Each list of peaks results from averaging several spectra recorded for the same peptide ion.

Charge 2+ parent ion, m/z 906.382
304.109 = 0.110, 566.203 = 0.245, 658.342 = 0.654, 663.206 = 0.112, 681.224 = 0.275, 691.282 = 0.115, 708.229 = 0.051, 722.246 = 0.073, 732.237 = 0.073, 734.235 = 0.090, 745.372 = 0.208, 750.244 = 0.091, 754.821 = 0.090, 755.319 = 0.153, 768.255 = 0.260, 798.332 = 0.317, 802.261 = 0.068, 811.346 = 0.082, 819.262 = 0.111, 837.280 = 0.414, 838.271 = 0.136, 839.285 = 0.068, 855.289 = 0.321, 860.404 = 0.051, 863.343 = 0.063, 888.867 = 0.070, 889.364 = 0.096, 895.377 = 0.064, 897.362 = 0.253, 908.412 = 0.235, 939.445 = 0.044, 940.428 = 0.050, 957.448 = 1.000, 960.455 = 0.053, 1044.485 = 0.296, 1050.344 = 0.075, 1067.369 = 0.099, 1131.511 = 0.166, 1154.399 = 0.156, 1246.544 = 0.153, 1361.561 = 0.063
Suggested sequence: SESFDDSSPDSPSNNVK, 0.99
Monoisotopic mass: 1810.7493 Da
Explained intensity: 81%
Backbone bonds with an ion: 10 of 16
Peak identities: {"658.342": "y6", "745.372": "y7", "860.404": "y8", "957.448": "y9", "1044.485": "y10", "1131.511": "y11", "1246.544": "y12", "1361.561": "y13", "754.821": "y14^2", "798.332": "y15^2", "304.109": "b3", "566.203": "b5", "681.224": "b6", "768.255": "b7", "855.289": "b8", "1067.369": "b10", "1154.399": "b11", "939.445": "y9-18", "940.428": "y9-17", "663.206": "b6-18", "750.244": "b7-18", "837.280": "b8-18", "897.362": "precursor-18^2", "755.319": "y14^2 iso1", "838.271": "b8-18 iso1", "839.285": "b8-18 iso2"}

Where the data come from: Organism: Zea mays. Dissociation method: CID.